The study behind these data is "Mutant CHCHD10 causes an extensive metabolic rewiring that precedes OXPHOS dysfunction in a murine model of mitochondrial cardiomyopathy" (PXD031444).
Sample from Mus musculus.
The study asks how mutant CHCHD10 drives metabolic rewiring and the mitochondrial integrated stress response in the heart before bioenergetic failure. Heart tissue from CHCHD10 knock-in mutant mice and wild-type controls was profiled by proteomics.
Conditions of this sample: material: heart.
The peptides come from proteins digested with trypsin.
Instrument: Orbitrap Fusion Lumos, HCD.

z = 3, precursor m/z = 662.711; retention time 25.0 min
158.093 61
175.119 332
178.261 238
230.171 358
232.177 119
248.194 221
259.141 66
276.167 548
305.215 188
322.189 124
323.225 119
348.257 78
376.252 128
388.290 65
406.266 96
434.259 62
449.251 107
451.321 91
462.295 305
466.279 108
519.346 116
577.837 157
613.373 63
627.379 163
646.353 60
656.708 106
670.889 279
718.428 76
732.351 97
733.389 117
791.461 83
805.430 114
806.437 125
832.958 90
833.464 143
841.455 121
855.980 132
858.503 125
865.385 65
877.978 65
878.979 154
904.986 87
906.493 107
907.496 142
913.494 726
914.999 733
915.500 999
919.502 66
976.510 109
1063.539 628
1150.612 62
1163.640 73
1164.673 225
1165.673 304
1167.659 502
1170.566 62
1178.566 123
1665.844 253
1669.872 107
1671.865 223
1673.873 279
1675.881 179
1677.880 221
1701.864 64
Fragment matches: 158.093 [y1-NH3] | 175.119 [y1] | 259.141 [y2-NH3] | 276.167 [y2] | 305.215 [cleaved tag] | 348.257 [a1] | 376.252 [b1] | 462.295 [b3(2+)] | 577.837 [b6(2+)] | 627.379 [b7(2+)] | 646.353 [y5] | 656.708 [prec-H2O(3+)] | 670.889 [b8(2+)] | 718.428 [b9-H2O(2+)] | 733.389 [y6] | 791.461 [b10(2+)] | 855.980 [b11(2+)] | 976.510 [y9] | 1063.539 [y10] | 1178.566 [y11]
Candidate sequences:
- [TMTpro]-AK[TMTpro]DSGSVSLQETR: 0.99
Modified residues: a TMTpro tag on the N-terminus and a TMTpro tag on K2
Chemical formula: C71[13C]14H146N20[15N]4O29
Protein match: STE20-like serine/threonine-protein kinase (Slk, O54988)
Location: 772-784
Taxon: Mus musculus
Measured neutral mass: 1985.111 Da